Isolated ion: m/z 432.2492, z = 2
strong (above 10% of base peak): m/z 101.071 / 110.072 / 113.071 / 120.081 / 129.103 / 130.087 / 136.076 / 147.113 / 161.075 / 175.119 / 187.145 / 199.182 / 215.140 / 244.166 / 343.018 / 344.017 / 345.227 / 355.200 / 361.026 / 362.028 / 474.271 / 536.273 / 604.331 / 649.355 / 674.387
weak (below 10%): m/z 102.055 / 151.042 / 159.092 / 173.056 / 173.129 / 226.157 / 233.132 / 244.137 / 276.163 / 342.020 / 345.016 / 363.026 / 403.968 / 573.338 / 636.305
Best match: TLIYEPK
Estimated probability: 0.90
Error: +4.4 ppm | Matched intensity: 49% | Source protein: Mitochondrial chaperone TCM62 (TCM62, P38228) | Residues the ladder does not order: T1-L2, Y4-E5
Matched peaks: 147.11 [y1 +K], 244.17 [y2 +P], 536.27 [y4 +YE], 649.36 [y5 +I], 215.14 [b2 +TL], 129.10 [y1-H2O], 130.09 [y1-NH3], 226.16 [y2-H2O], 355.20 [y3-H2O], 187.15 [a2], 102.06 [imm E], 136.08 [imm Y]

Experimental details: The sample under study is from Saccharomyces cerevisiae. Sample conditions: material: mitochondria; genotype: fmp40 deletion; method: Orbitrap Exploris 480, DDA positive mode. Peptides were generated by digestion with trypsin. Fragmentation = HCD.